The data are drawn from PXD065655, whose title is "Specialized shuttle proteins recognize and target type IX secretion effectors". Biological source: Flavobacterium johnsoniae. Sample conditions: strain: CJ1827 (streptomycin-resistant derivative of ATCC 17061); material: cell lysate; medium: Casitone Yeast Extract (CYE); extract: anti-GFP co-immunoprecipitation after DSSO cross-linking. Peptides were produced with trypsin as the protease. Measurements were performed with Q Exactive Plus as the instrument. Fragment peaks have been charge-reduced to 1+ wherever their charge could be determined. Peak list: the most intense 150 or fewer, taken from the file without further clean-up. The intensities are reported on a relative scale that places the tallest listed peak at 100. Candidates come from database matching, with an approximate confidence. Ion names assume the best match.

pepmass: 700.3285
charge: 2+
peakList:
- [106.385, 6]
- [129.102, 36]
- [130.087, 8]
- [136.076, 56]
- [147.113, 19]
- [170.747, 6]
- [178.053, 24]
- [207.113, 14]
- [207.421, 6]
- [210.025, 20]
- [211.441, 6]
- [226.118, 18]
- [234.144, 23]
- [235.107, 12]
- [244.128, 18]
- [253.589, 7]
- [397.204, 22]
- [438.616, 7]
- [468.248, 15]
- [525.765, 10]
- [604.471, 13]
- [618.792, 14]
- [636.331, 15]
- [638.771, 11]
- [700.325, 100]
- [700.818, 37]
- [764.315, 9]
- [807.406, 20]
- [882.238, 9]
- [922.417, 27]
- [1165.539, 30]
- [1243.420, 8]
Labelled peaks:
- y1, 147.113
- y2, 234.144
- y3, 397.204
- y4, 468.248
- y6, 636.331
- y8, 807.406
- y9, 922.417
- y10 2+, 525.765
- y11, 1165.539
- y12 2+, 618.792
- b2, 235.107
- b7, 764.315
- y1-H2O, 129.102
- y1-NH3, 130.087
- a2, 207.113
- prec 2+, 700.325
- int. DK, 244.128
- Y immonium, 136.076
Sequence: YADKDGNPAAYSK (confident, 99%)
Modified residues: none
Elemental formula: C61H90N16O22
Precursor error: +0.6 ppm
Share of listed intensity explained: 72%
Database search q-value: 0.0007
Protein: Dipeptidyl-peptidase (SAMN05444388_103407, A0A1M5LBB3)
Species: Flavobacterium johnsoniae
Observed mass: 1398.642 Da
Order not shown by the fragments: G6-N7, P8-A9